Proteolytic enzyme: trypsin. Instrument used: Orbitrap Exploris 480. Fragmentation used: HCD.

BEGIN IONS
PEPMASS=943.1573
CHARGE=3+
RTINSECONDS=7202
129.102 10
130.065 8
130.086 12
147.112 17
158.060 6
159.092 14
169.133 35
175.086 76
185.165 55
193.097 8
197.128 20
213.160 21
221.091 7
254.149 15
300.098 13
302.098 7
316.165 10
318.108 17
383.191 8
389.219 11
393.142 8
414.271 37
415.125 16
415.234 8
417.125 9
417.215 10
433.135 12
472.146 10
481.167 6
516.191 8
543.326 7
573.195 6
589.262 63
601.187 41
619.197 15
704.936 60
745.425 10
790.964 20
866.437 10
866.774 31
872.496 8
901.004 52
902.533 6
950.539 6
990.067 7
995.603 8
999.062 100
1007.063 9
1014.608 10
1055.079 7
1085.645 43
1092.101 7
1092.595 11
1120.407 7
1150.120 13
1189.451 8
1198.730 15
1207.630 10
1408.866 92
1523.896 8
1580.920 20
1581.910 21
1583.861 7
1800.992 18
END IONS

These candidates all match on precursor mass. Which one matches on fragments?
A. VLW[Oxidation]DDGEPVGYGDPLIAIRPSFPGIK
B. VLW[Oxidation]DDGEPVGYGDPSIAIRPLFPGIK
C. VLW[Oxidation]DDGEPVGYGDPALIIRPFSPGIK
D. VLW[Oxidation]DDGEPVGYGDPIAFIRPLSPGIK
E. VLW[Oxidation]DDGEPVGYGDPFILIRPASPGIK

The answer is A, VLW[Oxidation]DDGEPVGYGDPLIAIRPSFPGIK.

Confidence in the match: strong
Ions assigned: 129.102 y(1)-18, 130.086 y(1)-17, 147.112 y(1), 159.092 Imm-W, 169.133 int(PV-28), 185.165 a(2), 193.097 int(GY-28), 197.128 int(PV), 213.160 b(2), 221.091 int(GY), 254.149 int(PVG), 302.098 int(DGE), 316.165 int(LW[Oxidation]), 318.108 int(W[Oxidation]D), 383.191 int(GEPV), 393.142 int(GYGD), 414.271 y(4), 415.234 b(3), 417.125 int(DDGE), 417.215 int(PVGY), 433.135 int(W[Oxidation]DD), 543.326 y(10)^2, 589.262 int(PVGYGD), 704.936 y(13)^2, 745.425 y(7), 790.964 y(15)^2, 872.496 y(16)^2, 901.004 y(17)^2, 950.539 y(18)^2, 990.067 y(19)-18^2, 999.062 y(19)^2, 1014.608 y(9), 1055.079 y(20)-17^2, 1085.645 y(10), 1092.101 y(21)^2, 1092.595 y(21)^2 iso1, 1198.730 y(11), 1408.866 y(13), 1523.896 y(14), 1580.920 y(15), 1581.910 y(15) iso1, 1800.992 y(17)